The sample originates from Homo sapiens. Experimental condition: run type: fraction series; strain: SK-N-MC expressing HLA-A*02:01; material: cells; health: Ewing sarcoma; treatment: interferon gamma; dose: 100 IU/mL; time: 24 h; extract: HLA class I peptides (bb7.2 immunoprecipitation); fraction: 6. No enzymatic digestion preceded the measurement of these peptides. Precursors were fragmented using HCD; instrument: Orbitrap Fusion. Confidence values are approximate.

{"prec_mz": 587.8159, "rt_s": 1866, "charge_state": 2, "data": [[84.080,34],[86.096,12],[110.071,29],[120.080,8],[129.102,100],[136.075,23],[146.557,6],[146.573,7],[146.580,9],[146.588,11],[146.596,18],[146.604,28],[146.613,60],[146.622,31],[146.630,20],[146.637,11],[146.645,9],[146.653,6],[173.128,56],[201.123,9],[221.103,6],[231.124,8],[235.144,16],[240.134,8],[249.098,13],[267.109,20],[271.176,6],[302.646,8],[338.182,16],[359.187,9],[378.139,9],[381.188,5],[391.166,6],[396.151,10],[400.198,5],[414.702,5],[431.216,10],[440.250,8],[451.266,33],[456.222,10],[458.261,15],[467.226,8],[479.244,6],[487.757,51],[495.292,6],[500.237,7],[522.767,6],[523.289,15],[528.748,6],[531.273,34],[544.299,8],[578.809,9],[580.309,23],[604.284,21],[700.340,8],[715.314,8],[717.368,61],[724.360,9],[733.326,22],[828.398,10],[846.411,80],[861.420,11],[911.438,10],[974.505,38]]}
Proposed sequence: SLKEHEYRL (confident)
Modified residues: none
Chemical formula: C52H83N15O16
Calculated mass: 1173.6142 Da
Mass error: +2.6 ppm
Intensity explained: 51%
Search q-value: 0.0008
Protein: Zinc finger protein RFP (TRIM27, P14373)
Protein's organism: Homo sapiens
Matched peaks:
451.266: y3
580.309: y4
717.368: y5
359.187: y5²⁺
846.411: y6
974.505: y7
487.757: y7²⁺
544.299: y8²⁺
201.123: b2
458.261: b4
724.360: b6
271.176: y2-NH3
700.340: y5-NH3
828.398: y6-H2O
414.702: y6-H2O²⁺
479.244: y7-NH3²⁺
440.250: b4-H2O
173.128: a2
578.809: precursor-H2O²⁺
249.098: internal EH-H2O
267.109: internal EH
378.139: internal EHE-H2O
396.151: internal EHE
84.080: imm K-NH3
86.096: imm L/I
110.071: imm H
136.075: imm Y